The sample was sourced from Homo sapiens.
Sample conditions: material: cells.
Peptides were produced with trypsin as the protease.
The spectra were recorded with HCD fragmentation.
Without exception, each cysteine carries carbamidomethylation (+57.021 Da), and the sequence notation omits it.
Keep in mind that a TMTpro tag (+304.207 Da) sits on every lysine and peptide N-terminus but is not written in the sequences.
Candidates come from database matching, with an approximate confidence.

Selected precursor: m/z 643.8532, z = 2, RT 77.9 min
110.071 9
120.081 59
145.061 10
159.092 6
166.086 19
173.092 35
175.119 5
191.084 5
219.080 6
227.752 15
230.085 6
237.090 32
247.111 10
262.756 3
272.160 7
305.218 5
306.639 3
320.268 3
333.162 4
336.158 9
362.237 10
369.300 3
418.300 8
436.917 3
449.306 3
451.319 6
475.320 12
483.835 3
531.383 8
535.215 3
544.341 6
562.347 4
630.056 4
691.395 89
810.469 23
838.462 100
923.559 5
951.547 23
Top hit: GISEFIVM[Oxidation]A, 99%
Chemical formula: C52[13C]7H96N10[15N]2O17S
Precursor error: +0.5 ppm
Explained intensity: 75%
Protein match: NHP2-like protein 1 (SNU13, P55769)
Protein positions: 49-57
Precursor neutral mass: 1285.692 Da
Order not shown by the fragments: M8-A9
Fragment ions: 120.081 = imm F, 173.092 = y2-CH4SO+, 219.080 = y2-H2O+, 237.090 = y2+, 247.111 = internal-VM[Oxidation], 272.160 = y3-CH4SO+, 336.158 = y3+, 362.237 = b1+, 475.320 = b2+, 544.341 = b3-H2O+, 562.347 = b3+, 691.395 = b4+, 810.469 = a5+, 838.462 = b5+, 951.547 = b6+